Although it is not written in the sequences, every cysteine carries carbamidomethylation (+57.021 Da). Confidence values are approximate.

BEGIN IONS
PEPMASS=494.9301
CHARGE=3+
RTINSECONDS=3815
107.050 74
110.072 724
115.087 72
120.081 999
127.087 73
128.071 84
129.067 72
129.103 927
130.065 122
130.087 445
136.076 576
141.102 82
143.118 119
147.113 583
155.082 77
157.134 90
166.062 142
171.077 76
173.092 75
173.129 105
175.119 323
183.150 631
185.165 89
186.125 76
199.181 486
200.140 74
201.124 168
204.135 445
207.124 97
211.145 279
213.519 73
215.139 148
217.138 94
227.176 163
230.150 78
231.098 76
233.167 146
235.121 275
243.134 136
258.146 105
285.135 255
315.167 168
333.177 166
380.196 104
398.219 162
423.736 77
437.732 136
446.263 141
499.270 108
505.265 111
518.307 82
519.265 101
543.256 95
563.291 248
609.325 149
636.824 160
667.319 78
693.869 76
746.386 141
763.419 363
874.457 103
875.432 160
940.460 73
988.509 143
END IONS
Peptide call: PLFHLEHYIEGK [0.99]
Theoretical neutral mass: 1481.7667 Da; Intensity explained: 65%; Backbone bonds with an ion: 10 of 11; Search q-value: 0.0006; Protein match: Eukaryotic elongation factor 2 kinase (EEF2K, O00418); Taxon: Homo sapiens
Fragment matches: 110.072 -> imm H | 120.081 -> imm F | 129.103 -> y1-H2O | 130.087 -> y1-NH3 | 136.076 -> imm Y | 147.113 -> y1 | 183.150 -> a2 | 186.125 -> y2-H2O | 204.135 -> y2 | 211.145 -> b2 | 215.139 -> internal LE-CO | 243.134 -> internal LE | 285.135 -> internal FH | 315.167 -> y3-H2O | 333.177 -> y3 | 380.196 -> internal HLE | 398.219 -> internal LFH | 437.732 -> b7++ | 446.263 -> y4 | 519.265 -> b8++ | 543.256 -> internal LEHY | 563.291 -> y9++ | 609.325 -> y5 | 636.824 -> y10++ | 746.386 -> y6 | 874.457 -> b7 | 875.432 -> y7 | 988.509 -> y8

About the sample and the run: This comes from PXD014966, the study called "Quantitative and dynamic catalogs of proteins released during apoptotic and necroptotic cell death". Sample source (organism): Homo sapiens. Urea denaturation and sonication, DTT reduction, iodoacetamide alkylation, LysC/trypsin overnight digestion, C18 StageTip cleanup; label-free LC-MS/MS on Orbitrap instruments. The protease here was trypsin. Fragmentation was carried out by HCD.